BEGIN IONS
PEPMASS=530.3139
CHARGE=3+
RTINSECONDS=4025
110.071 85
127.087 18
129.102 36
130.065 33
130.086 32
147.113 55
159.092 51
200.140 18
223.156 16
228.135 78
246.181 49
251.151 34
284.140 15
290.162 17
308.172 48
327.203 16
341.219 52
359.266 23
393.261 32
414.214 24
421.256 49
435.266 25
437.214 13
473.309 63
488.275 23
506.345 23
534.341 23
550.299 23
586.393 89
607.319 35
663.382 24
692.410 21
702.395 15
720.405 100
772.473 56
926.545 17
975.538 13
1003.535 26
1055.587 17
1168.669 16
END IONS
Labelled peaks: 110.071 = Imm-H, 129.102 = y1-H2O, 130.086 = y1-NH3, 147.113 = y1, 159.092 = Imm-W, 200.140 = internal LN-CO, 223.156 = internal LH-CO, 228.135 = internal LN, 246.181 = y2, 251.151 = internal LH, 284.140 = internal PW, 308.172 = internal GLH, 327.203 = internal NLV, 341.219 = internal LNL, 359.266 = y3, 393.261 = a4, 414.214 = internal WLN, 421.256 = b4, 435.266 = y7^2, 437.214 = internal HLEG, 473.309 = y4, 506.345 = a5, 534.341 = b5, 586.393 = y5, 607.319 = b11-NH3^2, 663.382 = b6, 692.410 = a7, 702.395 = b7-H2O, 720.405 = b7, 772.473 = y6, 926.545 = y8, 975.538 = a9, 1003.535 = b9, 1055.587 = y9, 1168.669 = y10
Candidate: LGLHLEGPWLNLVK
Conf.: fair, 75%
Competing matches: LGLHLEGPWLNIVK, speculative, 20%
I/L variants: identical fragment masses.
Neutral mass: 1587.920 Da

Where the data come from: Peptides were generated by digestion with trypsin. Fragmentation was carried out by HCD.